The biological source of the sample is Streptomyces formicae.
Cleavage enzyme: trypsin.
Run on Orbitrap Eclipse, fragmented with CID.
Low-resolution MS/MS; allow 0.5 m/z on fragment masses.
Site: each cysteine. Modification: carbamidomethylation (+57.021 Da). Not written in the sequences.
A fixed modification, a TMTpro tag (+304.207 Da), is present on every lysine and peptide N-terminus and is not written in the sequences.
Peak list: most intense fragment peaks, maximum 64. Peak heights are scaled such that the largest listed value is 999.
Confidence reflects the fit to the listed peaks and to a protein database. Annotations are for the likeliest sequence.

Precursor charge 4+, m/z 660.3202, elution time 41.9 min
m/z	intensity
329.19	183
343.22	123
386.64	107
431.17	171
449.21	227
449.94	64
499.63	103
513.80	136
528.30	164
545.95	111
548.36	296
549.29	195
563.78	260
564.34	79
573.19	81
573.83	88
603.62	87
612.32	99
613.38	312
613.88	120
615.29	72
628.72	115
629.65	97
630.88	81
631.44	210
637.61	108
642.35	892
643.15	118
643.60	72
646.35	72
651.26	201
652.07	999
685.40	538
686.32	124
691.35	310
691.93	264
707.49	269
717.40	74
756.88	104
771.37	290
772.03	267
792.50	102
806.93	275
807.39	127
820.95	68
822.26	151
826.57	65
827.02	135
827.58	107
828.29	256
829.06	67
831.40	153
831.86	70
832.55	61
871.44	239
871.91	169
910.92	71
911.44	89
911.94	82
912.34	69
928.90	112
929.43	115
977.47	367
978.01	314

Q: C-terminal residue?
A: Arginine [R].

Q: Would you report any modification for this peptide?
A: None to report.

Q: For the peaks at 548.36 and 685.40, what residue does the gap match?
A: For a gap of 137.04, the match is histidine (H), with residue mass 137.06.

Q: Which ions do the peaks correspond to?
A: 563.78 -> y11++, 613.38 -> y12++ +V, 691.35 -> y14++ +GV, 771.37 -> y15++ +C, 806.93 -> y16++ +A, 871.44 -> y17++ +E, 928.90 -> y18++ +D, 977.47 -> y19++ +P, 652.07 -> y19+++, 548.36 -> b2 +QD, 685.40 -> b3 +H, 343.22 -> b3++, 449.21 -> b5++ +PD, 513.80 -> b6++ +E, 707.49 -> b10++, 756.88 -> b11++ +V, 792.50 -> b12++ +A, 820.95 -> b13++ +G, 686.32 -> b3 13C

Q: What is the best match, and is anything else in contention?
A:
  QDHPDEACGVVAGPEGTGRPER, 99%

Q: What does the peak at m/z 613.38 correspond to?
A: At m/z 613.38: y12++, corresponding to the last 12 residues (VAGPEGTGRPER), charge 2+.

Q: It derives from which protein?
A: CysO-cysteine peptidase (KY5_3053c, A0A291Q8M8), residues 18 to 39.